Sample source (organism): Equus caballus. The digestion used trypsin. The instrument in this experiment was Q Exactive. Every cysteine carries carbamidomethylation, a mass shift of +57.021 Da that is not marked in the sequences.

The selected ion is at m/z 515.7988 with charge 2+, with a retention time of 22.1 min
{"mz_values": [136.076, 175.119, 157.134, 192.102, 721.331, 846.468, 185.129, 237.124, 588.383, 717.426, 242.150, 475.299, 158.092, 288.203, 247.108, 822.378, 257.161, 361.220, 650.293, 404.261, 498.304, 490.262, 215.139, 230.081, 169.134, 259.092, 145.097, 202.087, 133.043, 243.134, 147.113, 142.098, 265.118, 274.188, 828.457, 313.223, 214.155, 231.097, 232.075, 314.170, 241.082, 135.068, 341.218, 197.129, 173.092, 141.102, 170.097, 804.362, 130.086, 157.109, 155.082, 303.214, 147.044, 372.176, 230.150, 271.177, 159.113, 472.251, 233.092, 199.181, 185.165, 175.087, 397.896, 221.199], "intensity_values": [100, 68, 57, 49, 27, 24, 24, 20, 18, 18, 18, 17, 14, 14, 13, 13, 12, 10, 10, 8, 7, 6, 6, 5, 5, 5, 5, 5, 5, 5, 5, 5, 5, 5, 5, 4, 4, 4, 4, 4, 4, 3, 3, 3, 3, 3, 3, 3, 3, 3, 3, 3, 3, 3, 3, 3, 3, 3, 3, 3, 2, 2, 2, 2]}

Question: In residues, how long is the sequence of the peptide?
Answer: 9 amino acid residues.

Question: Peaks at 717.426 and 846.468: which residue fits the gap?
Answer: That is a gap of 129.042, so it matches glutamate (E) (residue mass 129.043).

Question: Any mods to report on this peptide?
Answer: No modification to report.

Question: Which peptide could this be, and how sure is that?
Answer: ALEELATKR
Confidence in the match: 0.99

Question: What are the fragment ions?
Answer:
157.109 → y1-H2O+
157.134 → a2+
158.092 → y1-NH3+
175.119 → y1+
185.129 → b2+
303.214 → y2+
314.170 → b3+
372.176 → int(LEE)
404.261 → y3+
475.299 → y4+
588.383 → y5+
717.426 → y6+
828.457 → y7-H2O+
846.468 → y7+

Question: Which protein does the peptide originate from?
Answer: Tubulin polymerization-promoting protein family member 3 (TPPP3, A0A9L0T629), residues 132 to 140.